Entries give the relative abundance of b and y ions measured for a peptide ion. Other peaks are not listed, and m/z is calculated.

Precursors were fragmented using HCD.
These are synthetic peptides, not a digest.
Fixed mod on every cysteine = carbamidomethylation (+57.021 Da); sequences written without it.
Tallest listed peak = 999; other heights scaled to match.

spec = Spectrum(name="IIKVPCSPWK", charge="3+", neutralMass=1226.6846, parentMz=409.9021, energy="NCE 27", ms2=[(147.1128, 40, "y1+"), (215.6261, 20, "y3++"), (227.1754, 50, "b2+"), (333.1921, 40, "y2+"), (387.6838, 160, "y6++"), (430.2449, 140, "y3+"), (437.2180, 20, "y7++"), (454.3388, 40, "b4+"), (501.2655, 280, "y8++"), (517.2769, 110, "y4+"), (557.8075, 200, "y9++"), (677.3076, 50, "y5+"), (774.3604, 999, "y6+"), (873.4287, 330, "y7+"), (1001.5237, 20, "y8+")])

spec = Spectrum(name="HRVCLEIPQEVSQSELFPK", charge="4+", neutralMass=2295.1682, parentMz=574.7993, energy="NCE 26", ms2=[(147.1128, 40, "y1+"), (244.1656, 260, "y2+"), (360.7000, 10, "y6++"), (378.5343, 60, "b9+++"), (391.2340, 120, "y3+"), (398.2001, 100, "b6++"), (421.5485, 190, "b10+++"), (424.7292, 20, "y7++"), (454.5713, 20, "b11+++"), (454.7422, 340, "b7++"), (468.2453, 90, "y8++"), (483.5820, 110, "b12+++"), (503.2686, 80, "b8++"), (504.3181, 40, "y4+"), (517.7795, 30, "y9++"), (555.2789, 20, "b14+++"), (567.2979, 410, "b9++"), (598.2931, 40, "b15+++"), (631.8192, 999, "b10++"), (633.3607, 60, "y5+"), (681.3533, 140, "b11++"), (717.3615, 10, "b18+++"), (720.3926, 330, "y6+"), (724.8694, 80, "b12++"), (751.3985, 40, "y13++"), (788.8987, 30, "b13++"), (795.3930, 80, "b6+"), (832.4147, 40, "b14++"), (848.4512, 170, "y7+"), (896.9360, 100, "b15++"), (908.4771, 380, "b7+"), (935.4833, 599, "y8+"), (953.4780, 70, "b16++"), (1034.5516, 80, "y9+"), (1163.5942, 20, "y10+")])

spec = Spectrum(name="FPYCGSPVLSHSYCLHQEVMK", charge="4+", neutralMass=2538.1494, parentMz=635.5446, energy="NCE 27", ms2=[(147.1128, 361, "y1+"), (245.1284, 383, "b2+"), (278.1533, 213, "y2+"), (377.2217, 106, "y3+"), (386.1945, 149, "y6++"), (408.1918, 106, "b3+"), (477.8884, 191, "y11+++"), (506.2643, 64, "y4+"), (506.8991, 340, "y12+++"), (522.7519, 64, "y8++"), (544.5938, 234, "y13+++"), (568.2224, 64, "b4+"), (604.2836, 234, "y9++"), (609.9675, 446, "y15+++"), (623.2897, 85, "b11++"), (634.3229, 298, "y5+"), (647.7996, 553, "y10++"), (657.9854, 361, "y17+++"), (666.8057, 85, "b12++"), (711.3289, 489, "y18+++"), (712.2759, 446, "b6+"), (716.3290, 765, "y11++"), (721.6523, 383, "b18+++"), (754.6750, 553, "b19+++"), (759.8450, 999, "y12++"), (765.6833, 617, "y19+++"), (771.3818, 170, "y6+"), (798.0343, 319, "y20+++"), (798.3552, 574, "b20+++"), (816.3871, 765, "y13++"), (865.9213, 85, "y14++"), (908.3971, 510, "b8+"), (914.4476, 595, "y15++"), (957.9637, 85, "y16++"), (986.4744, 340, "y17++"), (1021.4811, 106, "b9+"), (1066.4897, 191, "y18++"), (1294.5918, 64, "y10+")])

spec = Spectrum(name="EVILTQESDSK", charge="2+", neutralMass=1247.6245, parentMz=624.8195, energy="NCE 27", ms2=[(147.1128, 20, "y1+"), (229.1183, 490, "b2+"), (234.1448, 110, "y2+"), (342.2024, 260, "b3+"), (349.1718, 30, "y3+"), (397.6800, 40, "y7++"), (436.2038, 80, "y4+"), (454.2220, 100, "y8++"), (455.2864, 40, "b4+"), (510.7640, 140, "y9++"), (556.3341, 20, "b5+"), (565.2464, 160, "y5+"), (684.3926, 10, "b6+"), (693.3050, 260, "y6+"), (794.3527, 999, "y7+"), (907.4367, 699, "y8+"), (1020.5208, 519, "y9+")])

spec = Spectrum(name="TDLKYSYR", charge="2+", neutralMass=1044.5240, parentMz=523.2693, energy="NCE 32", ms2=[(175.1190, 60, "y1+"), (217.0819, 240, "b2+"), (330.1660, 40, "b3+"), (338.1823, 30, "y2+"), (358.6899, 150, "y5++"), (415.2320, 320, "y6++"), (425.2143, 200, "y3+"), (472.7455, 110, "y7++"), (588.2776, 999, "y4+"), (621.3243, 20, "b5+"), (716.3726, 440, "y5+"), (829.4567, 180, "y6+"), (944.4836, 30, "y7+")])